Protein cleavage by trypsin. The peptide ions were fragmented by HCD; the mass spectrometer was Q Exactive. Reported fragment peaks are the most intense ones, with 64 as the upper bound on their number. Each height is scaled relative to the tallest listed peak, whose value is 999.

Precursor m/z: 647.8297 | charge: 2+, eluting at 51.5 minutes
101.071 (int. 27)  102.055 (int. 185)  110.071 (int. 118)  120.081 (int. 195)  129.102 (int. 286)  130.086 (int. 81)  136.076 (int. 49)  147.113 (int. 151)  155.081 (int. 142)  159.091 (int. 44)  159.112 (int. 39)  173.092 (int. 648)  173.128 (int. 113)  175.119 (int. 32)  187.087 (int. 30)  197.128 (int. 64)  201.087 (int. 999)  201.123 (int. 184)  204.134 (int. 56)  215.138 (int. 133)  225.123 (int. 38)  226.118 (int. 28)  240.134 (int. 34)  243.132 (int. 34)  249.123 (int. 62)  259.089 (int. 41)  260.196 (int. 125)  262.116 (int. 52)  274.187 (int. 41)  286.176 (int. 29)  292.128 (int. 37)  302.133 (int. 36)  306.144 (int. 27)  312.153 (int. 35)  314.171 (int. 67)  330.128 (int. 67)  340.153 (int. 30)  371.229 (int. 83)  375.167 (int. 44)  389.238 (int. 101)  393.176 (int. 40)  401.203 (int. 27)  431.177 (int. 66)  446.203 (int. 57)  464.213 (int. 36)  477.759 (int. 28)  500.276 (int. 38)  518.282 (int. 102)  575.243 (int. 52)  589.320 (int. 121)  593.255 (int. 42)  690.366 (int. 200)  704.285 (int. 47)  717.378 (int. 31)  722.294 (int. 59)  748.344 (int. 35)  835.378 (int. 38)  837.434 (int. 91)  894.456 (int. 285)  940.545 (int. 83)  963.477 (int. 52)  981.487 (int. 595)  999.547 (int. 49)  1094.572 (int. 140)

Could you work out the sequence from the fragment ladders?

A neutral mass of 1293.645 Da follows from the precursor at m/z 647.8297 with charge 2+.

Series: y; read from: C-terminus; start: water plus a proton (19.018):
y1 147.113: +128.095 = K
y2 260.196: +113.083 = L/I
y3 389.238: +129.042 = E
y4 518.282: +129.044 = E
y5 589.320: +71.038 = A
y6 690.366: +101.046 = T
y7 837.434: +147.068 = F
y8 894.456: +57.022 = G
y9 981.487: +87.031 = S
y10 1094.572: +113.085 = L/I
From the last y ion up to MH+: 200.08 = possibly A + E, or C + P (order not shown)

From a start of one proton (1.007), the b ions read from the N-terminal end:
b2 201.087: +200.080 = possibly A + E, or C + P (order not shown)
b3 314.171: +113.084 = L/I
b4 401.203: +87.032 = S

Combined: {200.080}LSGFTAEELK. These steps give only the mass of each gap. Mass does not tell L from I, so L stands for either.

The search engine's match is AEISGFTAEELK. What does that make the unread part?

AE accounts for the 200.080 gap (calc. 200.080).
The peptide's calculated mass is 1293.645 Da.

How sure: 99%
Fragment annotation: 147.113: y1, 260.196: y2, 389.238: y3, 518.282: y4, 589.320: y5, 690.366: y6, 837.434: y7, 894.456: y8, 981.487: y9, 1094.572: y10, 201.087: b2, 314.171: b3, 401.203: b4, 129.102: y1-H2O, 130.086: y1-NH3, 371.229: y3-H2O, 500.276: y4-H2O, 963.477: y9-H2O, 173.092: a2, 286.176: a3, 173.128: int IS-CO, 201.123: int IS, 215.138: int EI-CO, 225.123: int EI-H2O, 243.132: int EI, 249.123: int FT, 292.128: int SGF, 302.133: int TAE, 306.144: int GFT, 330.128: int AEE, 393.176: int SGFT, 431.177: int TAEE, 102.055: imm E, 120.081: imm F